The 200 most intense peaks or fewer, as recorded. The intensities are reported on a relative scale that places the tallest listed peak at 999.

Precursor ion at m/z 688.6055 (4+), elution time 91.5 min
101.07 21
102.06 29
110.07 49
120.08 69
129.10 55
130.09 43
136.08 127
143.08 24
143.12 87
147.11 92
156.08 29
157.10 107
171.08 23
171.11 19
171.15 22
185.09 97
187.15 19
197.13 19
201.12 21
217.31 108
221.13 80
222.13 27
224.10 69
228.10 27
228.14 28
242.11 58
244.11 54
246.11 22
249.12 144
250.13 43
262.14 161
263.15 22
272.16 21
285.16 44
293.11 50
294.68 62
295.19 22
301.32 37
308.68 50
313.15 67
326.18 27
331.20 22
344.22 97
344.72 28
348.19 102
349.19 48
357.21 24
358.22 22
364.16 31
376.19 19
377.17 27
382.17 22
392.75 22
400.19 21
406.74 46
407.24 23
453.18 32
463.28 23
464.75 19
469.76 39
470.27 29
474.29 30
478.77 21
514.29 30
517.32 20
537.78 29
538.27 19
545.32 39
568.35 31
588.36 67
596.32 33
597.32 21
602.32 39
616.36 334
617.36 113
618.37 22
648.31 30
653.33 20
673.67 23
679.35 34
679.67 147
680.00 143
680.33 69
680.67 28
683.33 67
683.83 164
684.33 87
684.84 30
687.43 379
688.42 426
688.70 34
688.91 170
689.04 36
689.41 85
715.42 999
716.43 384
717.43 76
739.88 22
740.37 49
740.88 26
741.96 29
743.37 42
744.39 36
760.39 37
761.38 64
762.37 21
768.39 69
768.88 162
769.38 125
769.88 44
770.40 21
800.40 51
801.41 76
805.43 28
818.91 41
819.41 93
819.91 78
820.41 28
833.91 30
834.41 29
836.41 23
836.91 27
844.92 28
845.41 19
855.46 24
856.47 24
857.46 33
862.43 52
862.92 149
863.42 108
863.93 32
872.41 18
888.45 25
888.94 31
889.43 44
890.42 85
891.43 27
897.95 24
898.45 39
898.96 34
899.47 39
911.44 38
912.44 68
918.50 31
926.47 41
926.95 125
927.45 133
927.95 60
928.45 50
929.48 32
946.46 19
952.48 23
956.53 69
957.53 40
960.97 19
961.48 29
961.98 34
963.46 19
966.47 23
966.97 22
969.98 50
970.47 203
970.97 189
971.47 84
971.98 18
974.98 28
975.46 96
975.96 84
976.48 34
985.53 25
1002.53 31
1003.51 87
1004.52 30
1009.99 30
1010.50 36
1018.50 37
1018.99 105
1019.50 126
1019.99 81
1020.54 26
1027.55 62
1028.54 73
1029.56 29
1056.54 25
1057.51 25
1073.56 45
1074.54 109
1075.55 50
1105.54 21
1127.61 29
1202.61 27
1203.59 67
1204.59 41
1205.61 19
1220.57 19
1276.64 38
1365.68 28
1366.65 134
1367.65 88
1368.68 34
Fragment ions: y(1) +K (147.11); y(2) +D (262.14); y(3) +N[Deamidated] (377.17); y(6) +LRD (761.38); y(7) +E (890.42); y(8) +L (1003.51); y(9) +A (1074.54); y(9)^2 (537.78); y(10) +E (1203.59); y(11) +Y (1366.65); y(11)^2 (683.83); y(12)^2 +I (740.37); y(13)^2 +G (768.88); y(14)^2 +T (819.41); y(15)^2 +S (862.92); y(16)^2 +A (898.45); y(17)^2 +G (926.95); y(18)^2 +S (970.47); y(19)^2 +P (1018.99); y(19)^3 (679.67); b(2) +GL (171.11); b(4) +FR (474.29); b(5) +A (545.32); b(6) +A (616.36); b(6)^2 (308.68); b(7) +V (715.42); b(7)^2 (358.22); b(8)^2 +P (406.74); b(10) +SG (956.53); b(10)^2 (478.77); b(11)^2 +A (514.29); y(1)-18 (129.10); y(1)-17 (130.09); y(6)-18 (743.37); y(7)-18 (872.41); y(9)-18 (1056.54); y(9)-17 (1057.51); y(16)-18^2 (889.43); y(19)-18^2 (1009.99); b(10)-18^2 (469.76); a(2) (143.12); a(5) (517.32); a(6) (588.36); a(7) (687.43); internal AA (143.08); internal PS-28 (157.10); internal PS (185.09); internal VP (197.13); internal PSG-18 (224.10); internal STG-18 (228.10); internal PSG (242.11); internal STG (246.11); internal TGI (272.16); internal YE (293.11); internal PSGA (313.15); imm(E) (102.06); imm(F) (120.08); imm(Y) (136.08); y(2) M+1 (263.15); b(8)^2 M+1 (407.24); b(10)-18^2 M+1 (470.27); b(6) M+1 (617.36); b(6) M+2 (618.37); y(19)^3 M+1 (680.00); y(19)^3 M+2 (680.33); y(11)^2 M+1 (684.33); b(7) M+1 (716.43); b(7) M+2 (717.43); y(13)^2 M+1 (769.38); y(13)^2 M+2 (769.88); y(14)^2 M+1 (819.91); y(14)^2 M+2 (820.41); y(15)^2 M+1 (863.42); y(17)^2 M+1 (927.45); y(17)^2 M+2 (927.95); y(17)^2 M+3 (928.45); b(10) M+1 (957.53); y(18)^2 M+1 (970.97); y(18)^2 M+2 (971.47); y(8) M+1 (1004.52); y(19)-18^2 M+1 (1010.50); y(19)^2 M+1 (1019.50); y(19)^2 M+2 (1019.99); y(9) M+1 (1075.55); y(10) M+1 (1204.59); y(11) M+1 (1367.65)
Candidate: GLFRAAVPSGASTGIYEALELRDN[Deamidated]DK (prob. 90%)
Mods: deamidation on N24
Theoretical neutral mass: 2750.3875 Da
Error: +1.9 ppm
Intensity explained: 62%
Bond coverage: 21 of 25
Order not fixed by the main ion series: G1-L2, F3-R4, L21-D23

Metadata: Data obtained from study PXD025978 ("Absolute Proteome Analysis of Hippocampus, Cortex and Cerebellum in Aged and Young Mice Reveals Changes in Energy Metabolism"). The sample was taken from Mus musculus. Sample details: strain: C57BL/10J; extract: SDS lysate, MED FASP LysC and trypsin digest. Proteolysis: trypsin. Fragmentation was carried out by HCD, with Q Exactive HF as the instrument.